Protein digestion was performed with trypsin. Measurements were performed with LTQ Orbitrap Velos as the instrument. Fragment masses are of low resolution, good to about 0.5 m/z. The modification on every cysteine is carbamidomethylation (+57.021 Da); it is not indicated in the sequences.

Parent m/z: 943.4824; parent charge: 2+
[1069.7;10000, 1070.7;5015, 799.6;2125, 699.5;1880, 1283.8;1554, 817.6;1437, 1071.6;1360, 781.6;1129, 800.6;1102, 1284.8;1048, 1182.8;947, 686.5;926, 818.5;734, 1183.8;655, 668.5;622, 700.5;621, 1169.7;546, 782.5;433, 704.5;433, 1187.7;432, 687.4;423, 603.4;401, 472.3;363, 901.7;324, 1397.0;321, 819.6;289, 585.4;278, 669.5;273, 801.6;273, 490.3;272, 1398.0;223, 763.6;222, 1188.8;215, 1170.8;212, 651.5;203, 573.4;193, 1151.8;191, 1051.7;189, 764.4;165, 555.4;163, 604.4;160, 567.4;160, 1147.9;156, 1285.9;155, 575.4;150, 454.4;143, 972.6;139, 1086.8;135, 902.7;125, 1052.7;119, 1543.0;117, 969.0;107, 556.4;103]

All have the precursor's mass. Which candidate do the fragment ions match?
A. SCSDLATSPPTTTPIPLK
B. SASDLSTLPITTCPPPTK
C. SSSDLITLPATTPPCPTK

Candidate C, SSSDLITLPATTPPCPTK. Counting the matched b and y ions gives 4 for A, 7 for B and 14 for C.

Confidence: confident
Peak assignments: 699.5: y(6), 800.6: y(7), 901.7: y(8), 1069.7: y(10), 1182.8: y(11), 1283.8: y(12), 1397.0: y(13), 490.3: b(5), 603.4: b(6), 704.5: b(7), 817.6: b(8), 1086.8: b(11), 1187.7: b(12), 1284.8: b(13), 472.3: b(5)-H2O, 686.5: b(7)-H2O, 799.6: b(8)-H2O, 1169.7: b(12)-H2O, 604.4: b(6)+i, 700.5: y(6)+i, 801.6: y(7)+i, 818.5: b(8)+i, 902.7: y(8)+i, 1070.7: y(10)+i, 1170.8: b(12)-H2O+i, 1183.8: y(11)+i, 1188.8: b(12)+i, 1285.9: b(13)+i, 1398.0: y(13)+i